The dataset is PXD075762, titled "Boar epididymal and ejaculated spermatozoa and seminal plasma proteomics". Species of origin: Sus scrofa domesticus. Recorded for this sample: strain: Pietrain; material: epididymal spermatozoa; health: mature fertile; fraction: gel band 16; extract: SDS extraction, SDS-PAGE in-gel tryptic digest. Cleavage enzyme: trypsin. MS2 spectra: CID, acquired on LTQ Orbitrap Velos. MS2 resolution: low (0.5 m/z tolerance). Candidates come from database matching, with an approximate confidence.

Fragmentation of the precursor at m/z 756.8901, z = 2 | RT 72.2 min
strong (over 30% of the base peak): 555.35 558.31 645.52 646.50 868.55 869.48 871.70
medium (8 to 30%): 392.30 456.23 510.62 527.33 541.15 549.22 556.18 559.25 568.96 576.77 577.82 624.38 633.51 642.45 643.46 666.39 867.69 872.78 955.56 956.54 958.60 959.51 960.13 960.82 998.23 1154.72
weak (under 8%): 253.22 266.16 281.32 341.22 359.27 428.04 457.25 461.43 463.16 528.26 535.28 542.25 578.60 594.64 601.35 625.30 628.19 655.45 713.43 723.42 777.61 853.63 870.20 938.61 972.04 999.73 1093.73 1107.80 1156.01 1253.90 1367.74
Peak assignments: y4 at 461.43 | y5 at 558.31 | y6 at 645.52 | y8 at 871.70 | y9 at 958.60 | y11 at 1154.72 | y11++ at 577.82 | b3 at 359.27 | b4 at 456.23 | b5 at 555.35 | b6 at 642.45 | b8 at 868.55 | b9 at 955.56 | b12 at 1253.90 | y8-H2O at 853.63 | y11-H2O++ at 568.96 | b3-H2O at 341.22 | b6-H2O at 624.38 | b9-NH3 at 938.61 | a5 at 527.33 | b4 M+1 at 457.25 | b5 M+1 at 556.18 | y5 M+1 at 559.25 | y6 M+1 at 646.50 | b8 M+1 at 869.48 | y8 M+1 at 872.78
Proposed sequence: C[+39.9949]SQPVSILSPNSLK 70%